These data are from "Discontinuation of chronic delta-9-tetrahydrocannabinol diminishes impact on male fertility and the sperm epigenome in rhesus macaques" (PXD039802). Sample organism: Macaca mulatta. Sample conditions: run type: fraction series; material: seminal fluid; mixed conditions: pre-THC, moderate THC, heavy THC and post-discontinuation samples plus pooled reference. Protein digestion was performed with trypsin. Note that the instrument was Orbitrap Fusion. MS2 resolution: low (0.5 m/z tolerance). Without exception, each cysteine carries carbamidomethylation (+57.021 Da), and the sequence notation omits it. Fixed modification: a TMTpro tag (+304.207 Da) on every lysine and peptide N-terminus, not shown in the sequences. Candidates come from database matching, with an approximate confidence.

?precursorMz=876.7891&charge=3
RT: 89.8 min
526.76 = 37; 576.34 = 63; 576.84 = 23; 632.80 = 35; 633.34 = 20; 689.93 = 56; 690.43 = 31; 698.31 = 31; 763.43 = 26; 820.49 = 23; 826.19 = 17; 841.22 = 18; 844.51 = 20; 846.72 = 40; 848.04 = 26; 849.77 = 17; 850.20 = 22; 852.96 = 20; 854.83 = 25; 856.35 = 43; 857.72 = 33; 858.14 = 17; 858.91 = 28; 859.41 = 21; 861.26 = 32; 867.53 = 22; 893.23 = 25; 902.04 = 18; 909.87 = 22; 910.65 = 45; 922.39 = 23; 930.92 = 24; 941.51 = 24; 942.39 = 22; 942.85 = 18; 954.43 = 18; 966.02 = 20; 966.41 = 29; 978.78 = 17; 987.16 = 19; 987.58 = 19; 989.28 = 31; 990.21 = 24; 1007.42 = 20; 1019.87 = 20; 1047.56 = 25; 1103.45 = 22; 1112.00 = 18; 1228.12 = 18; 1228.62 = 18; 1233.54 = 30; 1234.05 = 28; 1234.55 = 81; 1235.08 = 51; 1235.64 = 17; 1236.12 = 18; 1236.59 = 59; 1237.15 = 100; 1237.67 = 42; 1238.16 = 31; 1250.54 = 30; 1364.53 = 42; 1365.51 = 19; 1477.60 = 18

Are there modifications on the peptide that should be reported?
No, there is none to report.

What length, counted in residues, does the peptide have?
15 residues.

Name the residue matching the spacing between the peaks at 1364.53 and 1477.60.
Gap 113.07: leucine or isoleucine (L/I), residue mass 113.08.

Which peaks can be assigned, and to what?
b4^2 576.34
b6^2 689.93
y10 1364.53
b3^2 526.76
b5^2 632.80
y6 861.26
y5 698.31
y7 989.28
y9 1250.54
b10^2 966.41
b7^2 763.43
b11^2 1047.56
y7 iso1 990.21
b8^2 820.49
y8 1103.45
y10 iso1 1365.51
y11 1477.60
b14^2 1228.12
b12^2 1112.00

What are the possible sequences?
KWEVLNFNQYYEACR
Match probability: 99%
Not ruled out: none in contention

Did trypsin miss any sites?
Yes, 1; the enzyme did not cut after K1.

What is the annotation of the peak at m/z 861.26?
m/z 861.26 is labelled y6, which refers to the last 6 residues (YYEACR), charge 1+.